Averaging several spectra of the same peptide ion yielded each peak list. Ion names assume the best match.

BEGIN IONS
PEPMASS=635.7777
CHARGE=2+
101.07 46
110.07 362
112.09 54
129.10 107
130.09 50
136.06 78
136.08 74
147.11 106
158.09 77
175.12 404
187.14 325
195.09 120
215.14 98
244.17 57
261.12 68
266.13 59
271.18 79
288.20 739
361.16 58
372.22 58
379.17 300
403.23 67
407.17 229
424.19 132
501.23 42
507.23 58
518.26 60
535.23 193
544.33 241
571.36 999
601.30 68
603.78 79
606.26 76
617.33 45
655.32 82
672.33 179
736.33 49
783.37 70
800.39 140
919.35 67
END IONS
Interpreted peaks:
288.20: y2
175.12: y1
110.07: immonium H
379.17: a4
407.17: b4
535.23: b5
672.33: y6-CH4SO
800.39: y7-CH4SO
424.19: internal-GTHQ
271.18: y2-NH3
603.78: precursor-CH4SO++
158.09: y1-NH3
606.26: b6
601.30: y5-CH4SO
403.23: y3
919.35: b9-CH4SO
518.26: y4
266.13: internal-HQ
507.23: a5
112.09: immonium R-NH3
736.33: y6
101.07: immonium Q
501.23: y8++
Best hit: Q[-17.0265]GTHQAM[+15.9949]DDIR, probability 99%
Modifications: cyclisation to pyroglutamate on Q1 and oxidation on M7
Molecular formula: C50H79N17O20S
Calculated monoisotopic mass: 1269.5408 Da
Matched intensity: 57%
Backbone bonds with an ion: 8 of 10
Source protein: Oligoribonuclease (orn, P0A784)
Organism: Escherichia coli

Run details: Species: Escherichia coli. Fragmentation technique: HCD.